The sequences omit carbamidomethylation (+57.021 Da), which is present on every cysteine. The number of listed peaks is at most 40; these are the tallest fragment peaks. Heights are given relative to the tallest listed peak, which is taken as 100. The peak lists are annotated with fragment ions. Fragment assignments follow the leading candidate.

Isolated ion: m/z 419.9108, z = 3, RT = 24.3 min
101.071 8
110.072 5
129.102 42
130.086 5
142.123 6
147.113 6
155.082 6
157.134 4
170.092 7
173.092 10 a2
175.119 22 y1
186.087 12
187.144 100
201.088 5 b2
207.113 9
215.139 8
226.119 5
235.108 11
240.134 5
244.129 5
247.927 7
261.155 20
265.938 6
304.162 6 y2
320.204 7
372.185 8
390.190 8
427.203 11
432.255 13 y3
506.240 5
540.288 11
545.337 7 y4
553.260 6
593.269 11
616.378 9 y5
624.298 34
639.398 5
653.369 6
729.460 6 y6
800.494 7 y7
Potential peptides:
- AEEKALAIKER, probability 99%
Chemical formula: C54H96N16O18
Share of listed intensity explained: 18%
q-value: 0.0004
Protein match: Neprilysin (MME, P08473)
Protein positions: 469-479
Neutral mass: 1256.711 Da
Order taken from the database: A1-E2, E3-K4

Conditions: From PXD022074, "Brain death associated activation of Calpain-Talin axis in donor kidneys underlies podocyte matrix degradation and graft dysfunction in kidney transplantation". The sample was obtained from Homo sapiens. Sample conditions: run type: fraction series; material: kidney cortex biopsy, pooled; fraction: gel slice 08. Peptides were produced with trypsin as the protease. The experiment used Q Exactive HF as its mass spectrometer.